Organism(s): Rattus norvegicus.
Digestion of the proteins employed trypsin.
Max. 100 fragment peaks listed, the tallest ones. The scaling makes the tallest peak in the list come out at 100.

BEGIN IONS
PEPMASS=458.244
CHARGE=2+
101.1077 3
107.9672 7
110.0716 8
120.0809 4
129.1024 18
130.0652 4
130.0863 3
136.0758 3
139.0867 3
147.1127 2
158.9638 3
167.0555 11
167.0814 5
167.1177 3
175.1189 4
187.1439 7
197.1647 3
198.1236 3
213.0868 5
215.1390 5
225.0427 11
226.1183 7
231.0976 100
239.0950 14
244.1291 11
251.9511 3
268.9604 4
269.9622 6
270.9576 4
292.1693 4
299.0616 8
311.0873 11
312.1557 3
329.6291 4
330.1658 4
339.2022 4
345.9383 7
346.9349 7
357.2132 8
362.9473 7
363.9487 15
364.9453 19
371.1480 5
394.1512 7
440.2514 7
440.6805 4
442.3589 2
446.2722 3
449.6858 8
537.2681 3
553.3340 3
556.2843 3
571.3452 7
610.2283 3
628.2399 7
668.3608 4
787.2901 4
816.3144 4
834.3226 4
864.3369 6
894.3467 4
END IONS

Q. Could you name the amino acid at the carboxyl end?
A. Aspartate, i.e. D.

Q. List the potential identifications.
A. KDLTLNPD
Confidence: very likely, 95%
Next best: none

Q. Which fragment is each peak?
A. a(1) 101.1077, y(2)-H2O 213.0868, b(2)-H2O 226.1183, y(2) 231.0976, b(2) 244.1291, int DLT-H2O 312.1557, int DLT 330.1658, b(3)-H2O 339.2022, b(3) 357.2132, b(4)-H2O 440.2514, b(5)-H2O 553.3340, b(5) 571.3452, b(6)-NH3 668.3608